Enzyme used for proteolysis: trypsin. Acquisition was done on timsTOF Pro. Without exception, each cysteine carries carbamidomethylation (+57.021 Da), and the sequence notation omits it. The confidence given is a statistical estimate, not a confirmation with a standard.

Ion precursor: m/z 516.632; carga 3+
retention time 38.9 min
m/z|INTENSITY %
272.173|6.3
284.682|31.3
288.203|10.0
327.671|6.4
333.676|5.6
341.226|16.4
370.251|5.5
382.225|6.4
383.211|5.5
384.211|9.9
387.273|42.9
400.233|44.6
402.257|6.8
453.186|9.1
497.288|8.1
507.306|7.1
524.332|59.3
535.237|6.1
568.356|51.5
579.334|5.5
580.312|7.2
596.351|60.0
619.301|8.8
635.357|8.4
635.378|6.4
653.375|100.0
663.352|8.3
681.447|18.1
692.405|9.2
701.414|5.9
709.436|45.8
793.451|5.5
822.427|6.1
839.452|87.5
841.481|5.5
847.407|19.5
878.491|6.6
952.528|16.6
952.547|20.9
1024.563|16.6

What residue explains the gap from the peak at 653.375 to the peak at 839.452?
The observed gap, 186.077, agrees with the residue mass of tryptophan (W), 186.079.

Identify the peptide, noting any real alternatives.
RKDPVLWEHVLR, probability 99%

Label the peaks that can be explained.
y2 (288.203); y3-17 (370.251); b3-18 (382.225); b3-17 (383.211); y3 (387.273); b3 (400.233); internal-WEH (453.186); b4 (497.288); y4-17 (507.306); y4 (524.332); a5 (568.356); b5-17 (579.334); b5 (596.351); y5-18 (635.357); y5 (653.375); a6 (681.447); b6-17 (692.405); b6 (709.436); y6-17 (822.427); y6 (839.452); b7-17 (878.491); y7 (952.528); b8 (1024.563)